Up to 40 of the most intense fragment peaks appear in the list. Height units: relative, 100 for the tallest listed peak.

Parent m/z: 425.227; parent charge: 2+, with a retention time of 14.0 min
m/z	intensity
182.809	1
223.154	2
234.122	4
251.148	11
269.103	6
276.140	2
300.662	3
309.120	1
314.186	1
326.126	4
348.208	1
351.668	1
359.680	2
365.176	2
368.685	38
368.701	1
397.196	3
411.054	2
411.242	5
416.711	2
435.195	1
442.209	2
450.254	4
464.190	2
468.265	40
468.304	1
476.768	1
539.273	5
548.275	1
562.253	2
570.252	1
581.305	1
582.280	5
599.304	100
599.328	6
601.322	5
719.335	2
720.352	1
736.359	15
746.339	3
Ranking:
1. IHMGHVR (0.99)
Elemental formula: C36H60N14O8S; Share of listed intensity explained: 80%; Protein's organism: Caulobacter vibrioides; Neutral mass: 848.439 Da; Residues the ladder does not order: H5-R7
Interpreted peaks: y(5) (599.30), y(4) (468.27), y(6)^2 (368.69), y(6) (736.36), b(2) (251.15), int. HM (269.10), y(5)-17 (582.28), y(3) (411.24), y(4)-18 (450.25), int. HMG (326.13), precursor-17^2 (416.71), a(2) (223.15), y(6)-17 (719.34)

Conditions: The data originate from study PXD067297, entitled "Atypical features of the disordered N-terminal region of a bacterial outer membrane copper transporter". The sample was obtained from Caulobacter vibrioides NA1000. The proteins were cleaved with trypsin. Spectra from timsTOF Pro.